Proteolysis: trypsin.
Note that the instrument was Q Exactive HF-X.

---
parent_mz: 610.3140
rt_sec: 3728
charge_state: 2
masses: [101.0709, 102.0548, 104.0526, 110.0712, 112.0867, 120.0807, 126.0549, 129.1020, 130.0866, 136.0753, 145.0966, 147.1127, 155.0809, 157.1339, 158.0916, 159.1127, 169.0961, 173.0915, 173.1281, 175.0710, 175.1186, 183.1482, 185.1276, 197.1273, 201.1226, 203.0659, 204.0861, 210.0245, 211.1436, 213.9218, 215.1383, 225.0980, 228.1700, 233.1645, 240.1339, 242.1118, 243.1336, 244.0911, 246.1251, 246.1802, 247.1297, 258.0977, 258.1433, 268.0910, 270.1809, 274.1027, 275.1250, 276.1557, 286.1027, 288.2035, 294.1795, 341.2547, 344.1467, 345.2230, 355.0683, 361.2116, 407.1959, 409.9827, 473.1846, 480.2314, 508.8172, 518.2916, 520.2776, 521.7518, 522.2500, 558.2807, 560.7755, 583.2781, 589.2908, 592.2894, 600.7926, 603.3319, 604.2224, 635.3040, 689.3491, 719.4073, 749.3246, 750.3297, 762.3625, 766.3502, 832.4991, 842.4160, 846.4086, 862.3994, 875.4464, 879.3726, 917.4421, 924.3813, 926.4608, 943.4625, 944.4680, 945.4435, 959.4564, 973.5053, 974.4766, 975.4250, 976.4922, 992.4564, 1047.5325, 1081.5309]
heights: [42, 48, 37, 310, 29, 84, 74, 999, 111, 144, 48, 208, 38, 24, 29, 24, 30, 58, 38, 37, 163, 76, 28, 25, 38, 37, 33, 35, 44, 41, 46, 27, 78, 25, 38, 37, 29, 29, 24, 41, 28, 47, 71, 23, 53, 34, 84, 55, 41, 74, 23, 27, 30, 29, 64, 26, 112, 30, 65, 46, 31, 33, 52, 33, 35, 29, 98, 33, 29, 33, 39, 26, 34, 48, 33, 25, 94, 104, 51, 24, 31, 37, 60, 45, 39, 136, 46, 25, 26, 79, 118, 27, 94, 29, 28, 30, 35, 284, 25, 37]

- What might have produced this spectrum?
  {"VKLEDDIMEK": "99%"}

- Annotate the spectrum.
  - 102.0548: E immonium
- 104.0526: M immonium
- 129.1020: y1-H2O
- 130.0866: y1-NH3
- 147.1127: y1
- 211.1436: b2-NH3
- 228.1700: b2
- 258.1433: y2-H2O
- 276.1557: y2
- 341.2547: b3
- 344.1467: internal DDI
- 407.1959: y3
- 473.1846: internal LEDD
- 520.2776: y4
- 560.7755: y9(2+)
- 635.3040: y5
- 750.3297: y6
- 879.3726: y7
- 926.4608: b8-H2O
- 944.4680: b8
- 975.4250: y8-NH3
- 992.4564: y8